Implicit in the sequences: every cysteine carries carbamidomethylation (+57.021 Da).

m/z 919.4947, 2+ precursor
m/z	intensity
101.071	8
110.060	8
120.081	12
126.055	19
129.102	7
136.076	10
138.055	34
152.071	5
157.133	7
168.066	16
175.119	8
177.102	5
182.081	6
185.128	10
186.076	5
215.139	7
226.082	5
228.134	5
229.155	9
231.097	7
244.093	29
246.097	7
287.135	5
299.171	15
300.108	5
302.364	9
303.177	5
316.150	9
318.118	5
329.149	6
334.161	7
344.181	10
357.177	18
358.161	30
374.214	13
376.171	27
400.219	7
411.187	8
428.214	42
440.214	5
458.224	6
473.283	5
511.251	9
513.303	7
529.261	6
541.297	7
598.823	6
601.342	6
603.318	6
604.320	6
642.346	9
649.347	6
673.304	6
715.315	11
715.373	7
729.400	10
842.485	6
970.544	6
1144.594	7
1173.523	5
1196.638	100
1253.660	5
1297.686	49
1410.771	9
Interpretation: AINEITPEQIQQVAQR
Match probability: 99%
Modifications: none
Chemical formula: C78H132N24O27
Precursor mass error: +3.0 ppm
Cleavages seen: 13 of 15
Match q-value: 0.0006
Peak annotations:
immonium Q: 101.071
a2: 157.133
y1: 175.119
b2: 185.128
internal IT: 215.139
internal NE-H2O: 226.082
internal IN: 228.134
internal NE: 244.093
b3: 299.171
y2: 303.177
internal EIT: 344.181
internal INE: 357.177
y3: 374.214
a4: 400.219
b4-NH3: 411.187
b4: 428.214
internal NEIT: 458.224
y4: 473.283
a5: 513.303
b5: 541.297
y10^2+: 598.823
y5: 601.342
b6: 642.346
y11^2+: 649.347
y6: 729.400
y7: 842.485
y8: 970.544
y10: 1196.638
y11: 1297.686
y12: 1410.771

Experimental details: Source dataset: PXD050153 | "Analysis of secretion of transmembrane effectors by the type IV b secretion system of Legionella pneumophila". The biological material was derived from Legionella pneumophila. The protease used was trypsin. The instrument was Q Exactive, and the fragmentation method was HCD.